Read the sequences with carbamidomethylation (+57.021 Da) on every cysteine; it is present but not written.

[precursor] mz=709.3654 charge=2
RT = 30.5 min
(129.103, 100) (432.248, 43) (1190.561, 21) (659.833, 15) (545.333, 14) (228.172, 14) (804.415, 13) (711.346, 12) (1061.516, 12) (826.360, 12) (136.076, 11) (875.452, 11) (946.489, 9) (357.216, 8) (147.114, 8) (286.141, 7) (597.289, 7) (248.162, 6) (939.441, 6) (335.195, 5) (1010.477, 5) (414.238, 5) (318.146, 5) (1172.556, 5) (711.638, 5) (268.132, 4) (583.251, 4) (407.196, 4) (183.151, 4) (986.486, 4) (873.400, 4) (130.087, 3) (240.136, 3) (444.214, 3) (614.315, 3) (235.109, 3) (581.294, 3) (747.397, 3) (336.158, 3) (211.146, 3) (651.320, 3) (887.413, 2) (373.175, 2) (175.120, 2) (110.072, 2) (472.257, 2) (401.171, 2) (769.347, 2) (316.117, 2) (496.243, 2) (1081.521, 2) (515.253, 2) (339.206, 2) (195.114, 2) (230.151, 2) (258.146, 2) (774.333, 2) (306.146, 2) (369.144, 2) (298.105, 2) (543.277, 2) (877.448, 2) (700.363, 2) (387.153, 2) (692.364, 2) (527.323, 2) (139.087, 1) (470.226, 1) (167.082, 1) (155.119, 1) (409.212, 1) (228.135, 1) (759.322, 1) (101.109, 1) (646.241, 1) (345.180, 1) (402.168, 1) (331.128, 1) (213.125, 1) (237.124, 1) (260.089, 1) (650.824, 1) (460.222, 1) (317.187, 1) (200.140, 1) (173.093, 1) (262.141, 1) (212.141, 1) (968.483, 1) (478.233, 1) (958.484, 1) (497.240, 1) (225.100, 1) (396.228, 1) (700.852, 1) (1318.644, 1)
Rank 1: VKEDAAGSDLPSTK
Confidence in the match: 0.99
Elemental formula: C59H100N16O24; Calculated mass: 1416.7096 Da; Error: +4.7 ppm; Explained intensity: 73%; Organism: Candida albicans
Labelled peaks: 147.114 = y1 | 248.162 = y2 | 335.195 = y3 | 432.248 = y4 | 545.333 = y5 | 747.397 = y7 | 804.415 = y8 | 875.452 = y9 | 946.489 = y10 | 1061.516 = y11 | 1190.561 = y12 | 659.833 = y13++ | 228.172 = b2 | 357.216 = b3 | 543.277 = b5 | 614.315 = b6 | 873.400 = b9 | 986.486 = b10 | 129.103 = y1-H2O | 130.087 = y1-NH3 | 230.151 = y2-H2O | 317.187 = y3-H2O | 414.238 = y4-H2O | 527.323 = y5-H2O | 1172.556 = y12-H2O | 650.824 = y13-H2O++ | 651.320 = y13-NH3++ | 211.146 = b2-NH3 | 339.206 = b3-H2O | 597.289 = b6-NH3 | 968.483 = b10-H2O | 958.484 = a10 | 700.363 = prec-H2O++ | 700.852 = prec-NH3++ | 240.136 = internal-KE-H2O | 258.146 = internal-KE | 260.089 = internal-GSD | 268.132 = internal-PST-H2O | 286.141 = internal-PST | 298.105 = internal-EDA-H2O | 316.117 = internal-EDA | 331.128 = internal-AGSD | 373.175 = internal-KED | 387.153 = internal-EDAA | 444.214 = internal-KEDA | 101.109 = immonium K
Probably mixed in: ATYAALGGDGHNNR, 2+, precursor 708.84. Ions: 173.093 = b2 | 175.120 = y1 | 336.158 = b3 | 407.196 = b4 | 478.233 = b5 | 826.360 = y8 | 939.441 = y9 | 1010.477 = y10 | 1081.521 = y11

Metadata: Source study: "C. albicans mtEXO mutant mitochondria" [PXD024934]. Sample species: Candida albicans. Sample details: material: isolated mitochondria; extract: FASP trypsin digest. Protease used: trypsin. MS2 spectra: HCD, acquired on LTQ Orbitrap Elite.